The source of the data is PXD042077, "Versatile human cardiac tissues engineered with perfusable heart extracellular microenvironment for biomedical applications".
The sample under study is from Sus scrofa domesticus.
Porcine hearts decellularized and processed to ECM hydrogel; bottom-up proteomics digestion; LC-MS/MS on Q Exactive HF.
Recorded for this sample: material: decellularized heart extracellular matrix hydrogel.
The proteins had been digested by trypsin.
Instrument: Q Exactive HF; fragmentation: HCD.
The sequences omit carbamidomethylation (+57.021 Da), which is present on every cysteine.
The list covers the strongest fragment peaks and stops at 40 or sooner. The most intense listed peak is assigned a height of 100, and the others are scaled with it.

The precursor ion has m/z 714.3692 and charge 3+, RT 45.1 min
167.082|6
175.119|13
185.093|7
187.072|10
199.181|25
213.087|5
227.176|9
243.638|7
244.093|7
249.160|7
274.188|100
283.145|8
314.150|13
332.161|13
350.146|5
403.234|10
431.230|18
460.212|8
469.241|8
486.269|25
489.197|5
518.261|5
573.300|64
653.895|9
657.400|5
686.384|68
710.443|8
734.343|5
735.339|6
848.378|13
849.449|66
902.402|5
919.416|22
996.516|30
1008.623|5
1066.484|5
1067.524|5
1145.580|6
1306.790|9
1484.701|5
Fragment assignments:
mz,ion
167.082,internal PS-18
175.119,y1
185.093,internal PS
199.181,a2
213.087,internal PD
227.176,b2
243.638,y4^2
244.093,internal EN
274.188,y2
314.150,internal PSF-18
332.161,internal PSF
431.230,internal PSFV
469.241,y4-17
486.269,y4
518.261,internal PSFVS
573.300,y5
657.400,b6
686.384,y6
734.343,y13-17^2
849.449,y7
996.516,y8
1145.580,b11
1484.701,y13
Likeliest peptide: LLPSFVSSENAFYLSPDVR - 0.99
Mods: none
Mass error: +0.8 ppm
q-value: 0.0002
Order not shown by the fragments: P3-V6, S7-A11, P16-D17